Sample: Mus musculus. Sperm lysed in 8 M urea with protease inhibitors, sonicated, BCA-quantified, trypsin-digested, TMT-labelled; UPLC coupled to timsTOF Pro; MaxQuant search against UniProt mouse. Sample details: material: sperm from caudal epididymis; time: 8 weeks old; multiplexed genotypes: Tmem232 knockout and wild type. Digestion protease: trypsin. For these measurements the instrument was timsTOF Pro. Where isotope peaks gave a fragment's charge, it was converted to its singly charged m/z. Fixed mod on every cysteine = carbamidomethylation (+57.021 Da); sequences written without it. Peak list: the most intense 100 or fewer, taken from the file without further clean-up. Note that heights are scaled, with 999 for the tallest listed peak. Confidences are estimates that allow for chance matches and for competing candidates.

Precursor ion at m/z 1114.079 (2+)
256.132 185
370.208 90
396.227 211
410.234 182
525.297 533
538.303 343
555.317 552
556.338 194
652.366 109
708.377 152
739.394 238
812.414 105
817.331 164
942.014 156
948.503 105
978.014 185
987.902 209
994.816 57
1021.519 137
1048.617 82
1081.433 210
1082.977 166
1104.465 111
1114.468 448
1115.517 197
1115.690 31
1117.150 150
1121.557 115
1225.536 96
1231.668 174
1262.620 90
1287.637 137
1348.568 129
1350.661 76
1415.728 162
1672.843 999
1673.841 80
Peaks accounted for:
y5	525.297
y13	1231.668
y15 +PS	1415.728
y15++	708.377
y17 +PC	1672.843
b6	555.317
b7 +P	652.366
y4-H2O	410.234
b3-H2O	256.132
y17 isotope	1673.841
Candidate: VSSAPIPCPSPSPAPSAVPSPPK
Match confidence: uncertain
Next best: nothing close
Measured neutral mass: 2226.143 Da